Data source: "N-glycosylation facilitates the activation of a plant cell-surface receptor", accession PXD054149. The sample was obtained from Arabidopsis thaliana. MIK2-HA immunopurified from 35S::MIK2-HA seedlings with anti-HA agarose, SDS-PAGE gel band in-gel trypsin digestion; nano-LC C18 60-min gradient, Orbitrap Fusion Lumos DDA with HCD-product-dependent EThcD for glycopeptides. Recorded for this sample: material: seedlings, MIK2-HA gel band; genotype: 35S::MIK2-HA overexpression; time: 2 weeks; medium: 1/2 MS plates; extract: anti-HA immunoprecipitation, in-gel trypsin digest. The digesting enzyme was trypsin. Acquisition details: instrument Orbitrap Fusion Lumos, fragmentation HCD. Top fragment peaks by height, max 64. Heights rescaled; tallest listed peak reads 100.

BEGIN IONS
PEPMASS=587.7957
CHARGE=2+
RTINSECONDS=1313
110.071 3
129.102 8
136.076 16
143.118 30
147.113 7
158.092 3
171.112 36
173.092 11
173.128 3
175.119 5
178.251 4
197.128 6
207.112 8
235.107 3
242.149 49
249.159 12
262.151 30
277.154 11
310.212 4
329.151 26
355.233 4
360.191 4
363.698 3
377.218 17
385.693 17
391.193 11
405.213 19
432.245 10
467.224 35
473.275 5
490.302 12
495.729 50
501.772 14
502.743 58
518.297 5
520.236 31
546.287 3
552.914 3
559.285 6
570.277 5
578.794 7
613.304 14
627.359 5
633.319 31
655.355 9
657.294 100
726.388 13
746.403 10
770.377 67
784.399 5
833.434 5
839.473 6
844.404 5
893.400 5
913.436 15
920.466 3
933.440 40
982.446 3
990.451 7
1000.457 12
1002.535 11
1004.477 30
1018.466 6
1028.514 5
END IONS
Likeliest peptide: GLAYLHEESR (confidence 99%)
Modified residues: none
Formula: C51H79N15O17
Precursor error: -0.8 ppm
Bond coverage: 9 of 9
Measured neutral mass: 1173.577 Da
Residues whose order the peaks leave open: none
Assignments:
* 110.071 = Imm-H
* 136.076 = Imm-Y
* 143.118 = a2+
* 158.092 = y1-NH3+
* 171.112 = b2+
* 175.119 = y1+
* 207.112 = AY-CO internal
* 235.107 = AY internal
* 242.149 = b3+
* 249.159 = YL-CO internal
* 262.151 = y2+
* 277.154 = YL internal
* 329.151 = y5++
* 377.218 = a4+
* 385.693 = y6++
* 391.193 = y3+
* 405.213 = b4+
* 467.224 = y7++
* 490.302 = a5+
* 502.743 = y8++
* 518.297 = b5+
* 520.236 = y4+
* 559.285 = y9++
* 578.794 = parent-H2O++
* 627.359 = a6+
* 655.355 = b6+
* 657.294 = y5+
* 770.377 = y6+
* 784.399 = b7+
* 913.436 = b8+
* 933.440 = y7+
* 1004.477 = y8+